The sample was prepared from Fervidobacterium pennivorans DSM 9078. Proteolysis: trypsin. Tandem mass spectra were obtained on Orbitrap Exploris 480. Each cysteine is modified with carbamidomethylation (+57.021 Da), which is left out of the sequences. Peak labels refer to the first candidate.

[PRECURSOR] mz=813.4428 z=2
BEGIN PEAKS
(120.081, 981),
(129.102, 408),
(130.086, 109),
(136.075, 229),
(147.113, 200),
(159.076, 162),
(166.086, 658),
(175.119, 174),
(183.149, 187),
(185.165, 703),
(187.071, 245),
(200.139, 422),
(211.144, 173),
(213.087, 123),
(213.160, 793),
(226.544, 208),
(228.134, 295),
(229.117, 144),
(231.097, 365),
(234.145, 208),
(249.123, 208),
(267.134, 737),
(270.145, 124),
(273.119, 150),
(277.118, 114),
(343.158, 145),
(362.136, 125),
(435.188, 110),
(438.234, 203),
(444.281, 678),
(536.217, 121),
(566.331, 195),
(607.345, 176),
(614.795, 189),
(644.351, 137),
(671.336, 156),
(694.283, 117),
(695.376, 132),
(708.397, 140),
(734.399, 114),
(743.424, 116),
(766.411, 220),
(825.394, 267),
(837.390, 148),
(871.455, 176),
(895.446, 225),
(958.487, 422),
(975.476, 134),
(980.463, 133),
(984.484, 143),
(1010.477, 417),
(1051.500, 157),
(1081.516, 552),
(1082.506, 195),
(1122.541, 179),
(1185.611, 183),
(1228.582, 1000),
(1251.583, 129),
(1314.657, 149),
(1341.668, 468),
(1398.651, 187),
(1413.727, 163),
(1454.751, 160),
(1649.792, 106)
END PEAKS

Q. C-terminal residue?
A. Lysine [K].

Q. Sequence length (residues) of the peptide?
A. 14 residues.

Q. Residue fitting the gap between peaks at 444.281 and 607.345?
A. The separation is 163.064, consistent with tyrosine (Y) at residue mass 163.063.

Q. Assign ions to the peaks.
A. {"147.113": "y1", "234.145": "y2", "444.281": "y4", "607.345": "y5", "708.397": "y6", "871.455": "y7", "958.487": "y8", "1185.611": "y10", "1314.657": "y11", "1413.727": "y12", "213.160": "b2", "129.102": "y1-H2O", "130.086": "y1-NH3", "185.165": "a2", "343.158": "int(VEN)", "136.075": "immonium Y"}

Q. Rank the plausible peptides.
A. IVVENLSYTYPLSK
ID confidence: very strong

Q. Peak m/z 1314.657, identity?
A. Ion: y11. m/z: 1314.657. Corresponds to the last 11 residues (ENLSYTYPLSK), charge 1+.